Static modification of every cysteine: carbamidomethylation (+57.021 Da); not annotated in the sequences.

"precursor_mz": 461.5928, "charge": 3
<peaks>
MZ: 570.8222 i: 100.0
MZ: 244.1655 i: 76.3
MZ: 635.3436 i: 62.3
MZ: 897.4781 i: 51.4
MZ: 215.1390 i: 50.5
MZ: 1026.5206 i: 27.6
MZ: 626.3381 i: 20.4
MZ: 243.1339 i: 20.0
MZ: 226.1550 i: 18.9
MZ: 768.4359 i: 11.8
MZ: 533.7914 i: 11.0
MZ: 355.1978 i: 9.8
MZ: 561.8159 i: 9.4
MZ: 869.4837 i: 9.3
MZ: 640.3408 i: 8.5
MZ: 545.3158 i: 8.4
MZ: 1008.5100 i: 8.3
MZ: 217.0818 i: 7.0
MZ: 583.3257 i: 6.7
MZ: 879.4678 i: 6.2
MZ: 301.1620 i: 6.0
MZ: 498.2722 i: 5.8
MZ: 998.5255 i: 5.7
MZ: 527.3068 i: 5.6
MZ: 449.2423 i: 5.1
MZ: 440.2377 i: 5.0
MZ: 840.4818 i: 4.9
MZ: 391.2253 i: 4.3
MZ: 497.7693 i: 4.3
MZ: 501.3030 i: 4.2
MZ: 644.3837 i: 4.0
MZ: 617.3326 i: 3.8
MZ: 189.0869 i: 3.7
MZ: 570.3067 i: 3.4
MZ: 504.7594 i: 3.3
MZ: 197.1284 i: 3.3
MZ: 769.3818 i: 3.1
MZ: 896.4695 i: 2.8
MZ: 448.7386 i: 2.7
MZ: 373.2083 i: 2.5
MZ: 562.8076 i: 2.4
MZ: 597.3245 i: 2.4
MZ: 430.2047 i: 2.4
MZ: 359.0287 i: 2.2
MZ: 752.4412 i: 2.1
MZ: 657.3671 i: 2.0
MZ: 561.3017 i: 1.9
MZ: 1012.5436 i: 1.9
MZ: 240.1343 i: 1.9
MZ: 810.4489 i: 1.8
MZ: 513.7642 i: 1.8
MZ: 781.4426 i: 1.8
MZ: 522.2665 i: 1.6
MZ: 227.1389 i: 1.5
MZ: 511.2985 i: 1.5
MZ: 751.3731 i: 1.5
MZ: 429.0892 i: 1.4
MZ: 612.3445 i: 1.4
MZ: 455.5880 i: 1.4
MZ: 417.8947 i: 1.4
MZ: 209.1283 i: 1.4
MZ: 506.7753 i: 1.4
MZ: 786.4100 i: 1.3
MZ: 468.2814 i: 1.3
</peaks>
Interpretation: LESGRPLEKEPK
Probability: 0.99
Modifications: none; Formula: C60H103N17O20; Theoretical neutral mass: 1381.7565 Da; Precursor error: +0.0 ppm; Matched intensity: 64%; Backbone bonds with an ion: 8 of 11; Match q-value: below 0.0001; Protein: Septin-like protein (CTHT_0032480, G0S572); Location: 562-573; Species: Chaetomium thermophilum; Stretches of unproven order: G4-R5, L7-E8, P11-K12
Labelled peaks:
y2 +PK	244.1655
y3 +E	373.2083
y4 +K	501.3030
y7 +PLE	840.4818
y9++ +GR	527.3068
y10++ +S	570.8222
y11++ +E	635.3436
b2 +LE	243.1339
b6	640.3408
b10++	570.3067
y2-H2O	226.1550
y2-NH3	227.1389
y3-H2O	355.1978
y10-H2O++	561.8159
y11-H2O++	626.3381
b10-H2O++	561.3017
a2	215.1390
a6	612.3445
prec-H2O+++	455.5880
internal SGR	301.1620
internal ESGR	430.2047
internal PLEK	468.2814
internal PLEKE	597.3245
Probably co-isolated: TDVAVDHVGKGQR (3+, m/z 461.24): b2 217.0818, y5 545.3158, y6 644.3837, y7 781.4426, y8 896.4695

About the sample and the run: Sample source (organism): Thermochaetoides thermophila. Mitochondrial complex I was purified from the thermophilic fungus Chaetomium thermophilum for a cryo-EM structure study. A single proteomic run checks the protein composition of the purified complex. Recorded for this sample: material: purified mitochondrial complex I. The proteins had been digested by trypsin. MS/MS on Orbitrap Fusion Lumos, fragmentation by HCD.